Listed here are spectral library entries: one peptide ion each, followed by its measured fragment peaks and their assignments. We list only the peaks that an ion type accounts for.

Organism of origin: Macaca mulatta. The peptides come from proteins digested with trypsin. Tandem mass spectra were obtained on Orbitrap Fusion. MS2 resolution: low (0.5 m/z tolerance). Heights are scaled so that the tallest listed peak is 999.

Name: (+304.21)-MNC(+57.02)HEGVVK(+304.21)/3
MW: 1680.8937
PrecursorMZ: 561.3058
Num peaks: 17
424.2 242 b4++
451.3 486 y1
452.3 89 y1 isotope
488.7 999 b5++
517.2 935 b6++
550.4 969 y2
555.3 187 p-H2O+++
566.8 259 b7++ or y7++
616.3 431 b8++
649.5 151 y3
650.5 53 y3 isotope
706.5 693 y4
710.3 200 b3
711.3 52 b3 isotope
835.5 215 y5
847.4 127 b4
848.4 49 b4 isotope
Match confidence: 0.99

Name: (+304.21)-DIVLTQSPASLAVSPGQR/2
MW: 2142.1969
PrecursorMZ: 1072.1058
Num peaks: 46
420.2 504 b1
440.2 80 y4-NH3
457.3 205 y4
505.3 109 a2
526.3 79 y5-H2O
533.3 326 b2
544.3 453 y5
545.2 83 y5 isotope
632.4 903 b3
633.3 158 b3 isotope
714.4 371 y7
715.4 126 y7 isotope
745.4 652 b4
827.5 124 y8
828.5 216 b5-H2O
846.5 204 b5
914.5 109 y9
956.5 147 b6-H2O
974.6 438 b6
1043.5 77 b7-H2O
1061.6 161 b7
1063.1 87 p-H2O++
1082.6 684 y11
1169.6 812 y12
1170.6 215 y12 isotope
1229.7 96 b9
1280.6 233 y13-NH3
1297.7 456 y13
1298.6 122 y13 isotope
1316.6 189 b10
1398.7 920 y14
1399.7 566 y14 isotope
1411.8 175 b11-H2O
1429.9 95 b11
1500.8 211 b12
1501.9 75 b12 isotope
1511.8 999 y15
1512.8 515 y15 isotope
1599.8 869 b13
1600.9 156 b13 isotope
1610.9 587 y16
1611.8 193 y16 isotope
1668.9 68 b14-H2O
1686.9 319 b14
1687.9 119 b14 isotope
1724.0 649 y17
Match confidence: 0.99

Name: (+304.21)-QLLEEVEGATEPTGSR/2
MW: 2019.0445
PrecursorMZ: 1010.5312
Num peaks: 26
433.3 567 b1
517.3 999 y5
518.2 365 y5 isotope
546.4 545 b2
659.5 809 b3
747.3 292 y7
788.5 619 b4
875.4 918 y9
876.4 355 y9 isotope
917.6 603 b5
1103.6 482 y11
1104.5 411 y11 isotope
1145.7 738 b7
1146.6 646 b7 isotope
1202.6 278 b8
1232.6 471 y12
1233.6 391 y12 isotope
1273.7 477 b9
1361.7 606 y13
1362.7 497 y13 isotope
1374.9 207 b10
1474.6 358 y14
1485.7 228 b11-H2O
1503.7 710 b11
1504.6 217 b11 isotope
1587.8 487 y15
Match confidence: 0.99